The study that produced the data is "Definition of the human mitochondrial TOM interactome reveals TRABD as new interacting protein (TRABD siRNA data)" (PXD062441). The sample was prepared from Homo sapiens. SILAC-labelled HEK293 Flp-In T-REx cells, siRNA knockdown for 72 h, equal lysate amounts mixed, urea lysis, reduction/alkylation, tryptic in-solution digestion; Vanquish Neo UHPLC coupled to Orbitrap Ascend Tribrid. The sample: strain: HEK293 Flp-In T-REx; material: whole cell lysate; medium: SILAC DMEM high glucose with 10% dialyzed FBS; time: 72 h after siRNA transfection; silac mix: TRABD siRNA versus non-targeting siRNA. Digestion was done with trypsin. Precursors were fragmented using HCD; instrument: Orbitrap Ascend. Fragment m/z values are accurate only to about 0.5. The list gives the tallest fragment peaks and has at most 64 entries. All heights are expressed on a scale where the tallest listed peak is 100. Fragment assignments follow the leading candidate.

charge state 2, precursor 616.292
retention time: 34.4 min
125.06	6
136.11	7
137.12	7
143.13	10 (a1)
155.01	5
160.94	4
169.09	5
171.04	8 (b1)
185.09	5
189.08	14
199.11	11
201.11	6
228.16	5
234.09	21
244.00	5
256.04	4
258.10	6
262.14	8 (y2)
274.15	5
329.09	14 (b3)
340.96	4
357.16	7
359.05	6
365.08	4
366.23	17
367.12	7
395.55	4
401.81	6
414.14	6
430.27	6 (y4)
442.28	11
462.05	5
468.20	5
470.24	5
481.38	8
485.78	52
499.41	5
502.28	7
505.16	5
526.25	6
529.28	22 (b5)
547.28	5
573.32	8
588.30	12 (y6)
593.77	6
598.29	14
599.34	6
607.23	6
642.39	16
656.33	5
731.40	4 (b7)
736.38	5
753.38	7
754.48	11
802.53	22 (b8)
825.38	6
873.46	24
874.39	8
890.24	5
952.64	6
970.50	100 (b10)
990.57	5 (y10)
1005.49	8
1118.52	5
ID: [+57.0215]-LASAEDSAPADK
Confidence: 65%
Not ruled out: anything else, probability 35%
Neutral mass: 1230.569 Da